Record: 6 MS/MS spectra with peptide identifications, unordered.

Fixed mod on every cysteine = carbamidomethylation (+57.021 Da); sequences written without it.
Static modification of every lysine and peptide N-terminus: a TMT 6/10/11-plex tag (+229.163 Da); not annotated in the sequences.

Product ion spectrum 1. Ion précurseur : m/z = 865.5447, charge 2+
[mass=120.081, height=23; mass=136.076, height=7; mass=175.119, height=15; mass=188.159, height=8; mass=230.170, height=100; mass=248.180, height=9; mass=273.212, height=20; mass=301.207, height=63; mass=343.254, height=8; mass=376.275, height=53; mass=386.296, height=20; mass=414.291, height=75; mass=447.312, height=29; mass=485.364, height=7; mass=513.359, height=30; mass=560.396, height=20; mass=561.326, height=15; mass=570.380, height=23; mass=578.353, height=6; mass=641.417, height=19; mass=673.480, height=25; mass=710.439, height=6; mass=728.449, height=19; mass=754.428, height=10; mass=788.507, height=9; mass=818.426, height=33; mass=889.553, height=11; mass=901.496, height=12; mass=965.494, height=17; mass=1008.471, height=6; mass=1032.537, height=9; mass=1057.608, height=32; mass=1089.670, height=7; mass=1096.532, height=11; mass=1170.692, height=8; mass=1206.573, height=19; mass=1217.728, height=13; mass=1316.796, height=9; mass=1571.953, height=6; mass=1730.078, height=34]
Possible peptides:
1) AIVGASLTDILAK (prob. 0.99)
Modified residues: only the fixed ones
Monoisotopic mass: 1729.0755 Da
Precursor error: -0.4 ppm
Peak annotations:
[mass=120.081, height=23 "unknown"; mass=136.076, height=7 "unknown"; mass=175.119, height=15 "unknown"; mass=188.159, height=8 "unknown"; mass=230.170, height=100 "intact tag"; mass=248.180, height=9 "unknown"; mass=273.212, height=20 "a1+"; mass=301.207, height=63 "b1+"; mass=343.254, height=8 "unknown"; mass=376.275, height=53 "y1+"; mass=386.296, height=20 "a2+"; mass=414.291, height=75 "b2+"; mass=447.312, height=29 "y2+"; mass=485.364, height=7 "a3+"; mass=513.359, height=30 "b3+"; mass=560.396, height=20 "y3+"; mass=561.326, height=15 "unknown"; mass=570.380, height=23 "b4+"; mass=578.353, height=6 "unknown"; mass=641.417, height=19 "b5+"; mass=673.480, height=25 "y4+"; mass=710.439, height=6 "b6-H2O+"; mass=728.449, height=19 "b6+"; mass=754.428, height=10 "unknown"; mass=788.507, height=9 "y5+"; mass=818.426, height=33 "unknown"; mass=889.553, height=11 "y6+"; mass=901.496, height=12 "unknown"; mass=965.494, height=17 "unknown"; mass=1008.471, height=6 "unknown"; mass=1032.537, height=9 "unknown"; mass=1057.608, height=32 "b9+"; mass=1089.670, height=7 "y8+"; mass=1096.532, height=11 "unknown"; mass=1170.692, height=8 "b10+"; mass=1206.573, height=19 "unknown"; mass=1217.728, height=13 "y10+"; mass=1316.796, height=9 "y11+"; mass=1571.953, height=6 "unknown"; mass=1730.078, height=34 "parent+"]

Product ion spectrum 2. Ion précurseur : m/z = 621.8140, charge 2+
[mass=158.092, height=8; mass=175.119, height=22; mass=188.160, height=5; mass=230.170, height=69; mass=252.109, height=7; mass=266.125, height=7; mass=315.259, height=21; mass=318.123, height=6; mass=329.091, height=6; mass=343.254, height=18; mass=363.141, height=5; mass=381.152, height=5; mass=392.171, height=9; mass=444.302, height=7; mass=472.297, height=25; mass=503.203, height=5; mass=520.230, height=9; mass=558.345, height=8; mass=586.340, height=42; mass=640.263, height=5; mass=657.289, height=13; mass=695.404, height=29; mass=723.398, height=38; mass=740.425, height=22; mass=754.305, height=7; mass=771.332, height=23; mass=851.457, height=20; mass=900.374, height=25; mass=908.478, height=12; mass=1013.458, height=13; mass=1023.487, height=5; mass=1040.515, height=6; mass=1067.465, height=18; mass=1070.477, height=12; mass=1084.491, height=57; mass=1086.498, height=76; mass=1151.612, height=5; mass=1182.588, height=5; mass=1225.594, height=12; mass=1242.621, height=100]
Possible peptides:
1) IENHQGCR (prob. 0.99)
Modified residues: only the fixed ones
Monoisotopic mass: 1241.6138 Da
Precursor error: -0.3 ppm
Peak annotations:
[mass=158.092, height=8 "y1-NH3+"; mass=175.119, height=22 "y1+"; mass=188.160, height=5 "unknown"; mass=230.170, height=69 "intact tag"; mass=252.109, height=7 "internal NH"; mass=266.125, height=7 "internal HQ"; mass=315.259, height=21 "a1+"; mass=318.123, height=6 "y2-NH3+"; mass=329.091, height=6 "unknown"; mass=343.254, height=18 "b1+"; mass=363.141, height=5 "internal ENH-H2O"; mass=381.152, height=5 "internal ENH"; mass=392.171, height=9 "y3+"; mass=444.302, height=7 "a2+"; mass=472.297, height=25 "b2+"; mass=503.203, height=5 "y4-NH3+"; mass=520.230, height=9 "y4+"; mass=558.345, height=8 "a3+"; mass=586.340, height=42 "b3+"; mass=640.263, height=5 "y5-NH3+"; mass=657.289, height=13 "y5+"; mass=695.404, height=29 "a4+"; mass=723.398, height=38 "b4+"; mass=740.425, height=22 "unknown"; mass=754.305, height=7 "y6-NH3+"; mass=771.332, height=23 "y6+"; mass=851.457, height=20 "b5+"; mass=900.374, height=25 "y7+"; mass=908.478, height=12 "b6+"; mass=1013.458, height=13 "unknown"; mass=1023.487, height=5 "unknown"; mass=1040.515, height=6 "unknown"; mass=1067.465, height=18 "unknown"; mass=1070.477, height=12 "unknown"; mass=1084.491, height=57 "unknown"; mass=1086.498, height=76 "unknown"; mass=1151.612, height=5 "unknown"; mass=1182.588, height=5 "unknown"; mass=1225.594, height=12 "unknown"; mass=1242.621, height=100 "parent+"]

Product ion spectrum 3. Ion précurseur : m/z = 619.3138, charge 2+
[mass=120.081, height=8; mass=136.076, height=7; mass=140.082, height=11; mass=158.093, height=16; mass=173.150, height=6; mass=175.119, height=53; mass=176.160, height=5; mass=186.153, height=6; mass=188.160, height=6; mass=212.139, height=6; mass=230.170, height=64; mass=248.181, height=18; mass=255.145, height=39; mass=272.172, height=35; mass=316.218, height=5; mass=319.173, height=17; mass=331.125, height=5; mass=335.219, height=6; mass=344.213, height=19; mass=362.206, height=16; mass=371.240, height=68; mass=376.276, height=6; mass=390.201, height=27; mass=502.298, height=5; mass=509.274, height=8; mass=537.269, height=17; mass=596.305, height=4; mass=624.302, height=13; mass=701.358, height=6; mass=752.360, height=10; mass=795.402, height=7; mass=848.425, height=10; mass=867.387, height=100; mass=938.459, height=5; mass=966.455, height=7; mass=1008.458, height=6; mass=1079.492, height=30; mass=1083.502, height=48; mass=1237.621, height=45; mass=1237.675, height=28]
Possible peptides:
1) CFSQDVPR (prob. 0.99)
Modified residues: only the fixed ones
Monoisotopic mass: 1236.6124 Da
Precursor error: +0.5 ppm
Peak annotations:
[mass=120.081, height=8 "Imm-F"; mass=136.076, height=7 "unknown"; mass=140.082, height=11 "unknown"; mass=158.093, height=16 "y1-NH3+"; mass=173.150, height=6 "unknown"; mass=175.119, height=53 "y1+"; mass=176.160, height=5 "unknown"; mass=186.153, height=6 "unknown"; mass=188.160, height=6 "unknown"; mass=212.139, height=6 "unknown"; mass=230.170, height=64 "intact tag"; mass=248.181, height=18 "unknown"; mass=255.145, height=39 "y2-NH3+"; mass=272.172, height=35 "y2+"; mass=316.218, height=5 "unknown"; mass=319.173, height=17 "unknown"; mass=331.125, height=5 "internal SQD"; mass=335.219, height=6 "unknown"; mass=344.213, height=19 "unknown"; mass=362.206, height=16 "a1+"; mass=371.240, height=68 "y3+"; mass=376.276, height=6 "unknown"; mass=390.201, height=27 "b1+"; mass=502.298, height=5 "unknown"; mass=509.274, height=8 "a2+"; mass=537.269, height=17 "b2+"; mass=596.305, height=4 "a3+"; mass=624.302, height=13 "b3+"; mass=701.358, height=6 "y6+"; mass=752.360, height=10 "b4+"; mass=795.402, height=7 "unknown"; mass=848.425, height=10 "y7+"; mass=867.387, height=100 "b5+"; mass=938.459, height=5 "a6+"; mass=966.455, height=7 "b6+"; mass=1008.458, height=6 "unknown"; mass=1079.492, height=30 "unknown"; mass=1083.502, height=48 "unknown"; mass=1237.621, height=45 "parent+"; mass=1237.675, height=28 "unknown"]

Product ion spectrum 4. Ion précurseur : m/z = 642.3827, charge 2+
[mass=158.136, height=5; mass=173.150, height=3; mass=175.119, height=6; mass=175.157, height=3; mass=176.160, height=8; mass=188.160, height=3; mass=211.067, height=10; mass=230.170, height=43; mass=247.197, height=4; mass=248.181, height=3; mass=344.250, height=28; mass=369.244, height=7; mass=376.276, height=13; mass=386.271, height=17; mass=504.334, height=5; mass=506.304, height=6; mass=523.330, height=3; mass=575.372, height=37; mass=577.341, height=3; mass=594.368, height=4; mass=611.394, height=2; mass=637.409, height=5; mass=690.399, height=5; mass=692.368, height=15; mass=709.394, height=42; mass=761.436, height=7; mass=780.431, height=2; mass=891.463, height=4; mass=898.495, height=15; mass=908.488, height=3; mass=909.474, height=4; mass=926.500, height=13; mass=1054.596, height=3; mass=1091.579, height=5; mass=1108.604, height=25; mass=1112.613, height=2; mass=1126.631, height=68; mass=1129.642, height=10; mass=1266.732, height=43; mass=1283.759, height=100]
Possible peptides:
1) RHADAQK (prob. 0.99)
Modified residues: only the fixed ones
Monoisotopic mass: 1282.7512 Da
Precursor error: -0.2 ppm
Peak annotations:
[mass=158.136, height=5 "unknown"; mass=173.150, height=3 "unknown"; mass=175.119, height=6 "unknown"; mass=175.157, height=3 "unknown"; mass=176.160, height=8 "unknown"; mass=188.160, height=3 "unknown"; mass=211.067, height=10 "unknown"; mass=230.170, height=43 "intact tag"; mass=247.197, height=4 "unknown"; mass=248.181, height=3 "unknown"; mass=344.250, height=28 "unknown"; mass=369.244, height=7 "unknown"; mass=376.276, height=13 "y1+"; mass=386.271, height=17 "b1+"; mass=504.334, height=5 "y2+"; mass=506.304, height=6 "b2-NH3+"; mass=523.330, height=3 "b2+"; mass=575.372, height=37 "y3+"; mass=577.341, height=3 "b3-NH3+"; mass=594.368, height=4 "b3+"; mass=611.394, height=2 "unknown"; mass=637.409, height=5 "unknown"; mass=690.399, height=5 "y4+"; mass=692.368, height=15 "b4-NH3+"; mass=709.394, height=42 "b4+"; mass=761.436, height=7 "y5+"; mass=780.431, height=2 "b5+"; mass=891.463, height=4 "b6-NH3+"; mass=898.495, height=15 "y6+"; mass=908.488, height=3 "b6+"; mass=909.474, height=4 "unknown"; mass=926.500, height=13 "unknown"; mass=1054.596, height=3 "unknown"; mass=1091.579, height=5 "unknown"; mass=1108.604, height=25 "unknown"; mass=1112.613, height=2 "unknown"; mass=1126.631, height=68 "unknown"; mass=1129.642, height=10 "unknown"; mass=1266.732, height=43 "unknown"; mass=1283.759, height=100 "parent+"]

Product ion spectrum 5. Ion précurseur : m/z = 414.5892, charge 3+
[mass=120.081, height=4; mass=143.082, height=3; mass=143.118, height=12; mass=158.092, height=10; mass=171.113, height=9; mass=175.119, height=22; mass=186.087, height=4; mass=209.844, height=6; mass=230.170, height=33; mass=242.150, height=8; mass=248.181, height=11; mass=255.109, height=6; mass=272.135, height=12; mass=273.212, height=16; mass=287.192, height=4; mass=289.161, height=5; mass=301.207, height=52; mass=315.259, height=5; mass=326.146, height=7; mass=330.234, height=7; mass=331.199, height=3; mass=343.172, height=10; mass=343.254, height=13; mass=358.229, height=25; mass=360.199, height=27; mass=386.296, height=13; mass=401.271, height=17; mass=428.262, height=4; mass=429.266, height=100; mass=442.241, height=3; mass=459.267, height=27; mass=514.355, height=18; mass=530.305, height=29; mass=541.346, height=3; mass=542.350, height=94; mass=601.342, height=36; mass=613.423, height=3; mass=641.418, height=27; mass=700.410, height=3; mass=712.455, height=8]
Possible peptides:
1) GAALVAAVANR (prob. 0.99)
Modified residues: only the fixed ones
Monoisotopic mass: 1240.7455 Da
Precursor error: +0.3 ppm
Peak annotations:
[mass=120.081, height=4 "unknown"; mass=143.082, height=3 "internal AA"; mass=143.118, height=12 "internal VA-CO"; mass=158.092, height=10 "y1-NH3+"; mass=171.113, height=9 "internal VA"; mass=175.119, height=22 "y1+"; mass=186.087, height=4 "internal AN"; mass=209.844, height=6 "unknown"; mass=230.170, height=33 "intact tag"; mass=242.150, height=8 "internal VAA"; mass=248.181, height=11 "unknown"; mass=255.109, height=6 "unknown"; mass=272.135, height=12 "y2-NH3+"; mass=273.212, height=16 "unknown"; mass=287.192, height=4 "b1+"; mass=289.161, height=5 "y2+"; mass=301.207, height=52 "unknown"; mass=315.259, height=5 "unknown"; mass=326.146, height=7 "unknown"; mass=330.234, height=7 "a2+"; mass=331.199, height=3 "unknown"; mass=343.172, height=10 "y3-NH3+"; mass=343.254, height=13 "unknown"; mass=358.229, height=25 "b2+"; mass=360.199, height=27 "y3+"; mass=386.296, height=13 "unknown"; mass=401.271, height=17 "a3+"; mass=428.262, height=4 "unknown"; mass=429.266, height=100 "b3+"; mass=442.241, height=3 "y4-NH3+"; mass=459.267, height=27 "y4+"; mass=514.355, height=18 "a4+"; mass=530.305, height=29 "y5+"; mass=541.346, height=3 "unknown"; mass=542.350, height=94 "b4+"; mass=601.342, height=36 "y6+"; mass=613.423, height=3 "a5+"; mass=641.418, height=27 "b5+"; mass=700.410, height=3 "y7+"; mass=712.455, height=8 "b6+"]

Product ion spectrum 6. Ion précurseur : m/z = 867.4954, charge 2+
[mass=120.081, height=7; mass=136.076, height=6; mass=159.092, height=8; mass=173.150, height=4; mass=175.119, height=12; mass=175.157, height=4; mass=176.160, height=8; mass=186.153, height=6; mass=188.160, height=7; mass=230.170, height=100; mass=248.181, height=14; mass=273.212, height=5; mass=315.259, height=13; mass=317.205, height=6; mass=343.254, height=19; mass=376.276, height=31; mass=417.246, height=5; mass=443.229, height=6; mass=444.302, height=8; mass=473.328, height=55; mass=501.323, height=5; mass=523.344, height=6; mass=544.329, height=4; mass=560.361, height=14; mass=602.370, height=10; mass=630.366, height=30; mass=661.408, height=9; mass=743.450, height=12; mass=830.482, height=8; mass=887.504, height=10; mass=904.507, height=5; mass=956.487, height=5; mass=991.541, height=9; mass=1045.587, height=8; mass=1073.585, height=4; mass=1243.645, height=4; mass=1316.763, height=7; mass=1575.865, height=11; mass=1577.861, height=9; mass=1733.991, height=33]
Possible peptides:
1) LTGELSGWTSPK (prob. 0.99)
Modified residues: only the fixed ones
Monoisotopic mass: 1732.9765 Da
Precursor error: -0.2 ppm
Peak annotations:
[mass=120.081, height=7 "unknown"; mass=136.076, height=6 "unknown"; mass=159.092, height=8 "Imm-W"; mass=173.150, height=4 "unknown"; mass=175.119, height=12 "unknown"; mass=175.157, height=4 "unknown"; mass=176.160, height=8 "unknown"; mass=186.153, height=6 "unknown"; mass=188.160, height=7 "unknown"; mass=230.170, height=100 "intact tag"; mass=248.181, height=14 "unknown"; mass=273.212, height=5 "unknown"; mass=315.259, height=13 "a1+"; mass=317.205, height=6 "unknown"; mass=343.254, height=19 "b1+"; mass=376.276, height=31 "y1+"; mass=417.246, height=5 "unknown"; mass=443.229, height=6 "unknown"; mass=444.302, height=8 "b2+"; mass=473.328, height=55 "y2+"; mass=501.323, height=5 "b3+"; mass=523.344, height=6 "unknown"; mass=544.329, height=4 "unknown"; mass=560.361, height=14 "y3+"; mass=602.370, height=10 "a4+"; mass=630.366, height=30 "b4+"; mass=661.408, height=9 "y4+"; mass=743.450, height=12 "b5+"; mass=830.482, height=8 "b6+"; mass=887.504, height=10 "b7+"; mass=904.507, height=5 "y6+"; mass=956.487, height=5 "unknown"; mass=991.541, height=9 "y7+"; mass=1045.587, height=8 "a8+"; mass=1073.585, height=4 "b8+"; mass=1243.645, height=4 "b10-H2O+"; mass=1316.763, height=7 "unknown"; mass=1575.865, height=11 "unknown"; mass=1577.861, height=9 "unknown"; mass=1733.991, height=33 "parent+"]

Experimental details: The study compares the proteome response to acute heat shock in three amphipod species, two cold-adapted endemics and one widespread Holarctic species. Animals acclimated at 6 °C were exposed to 24.6 °C or kept at 6 °C for 24 h, with additional pre-exposure controls and a pooled reference, multiplexed by TMT 10-plex labelling. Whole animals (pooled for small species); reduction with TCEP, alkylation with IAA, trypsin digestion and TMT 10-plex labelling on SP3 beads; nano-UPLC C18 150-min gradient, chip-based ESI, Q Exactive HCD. Peptides were generated by digestion with trypsin. Source instrument: Q Exactive. Charge deconvolution was applied to those fragments whose charge was readable.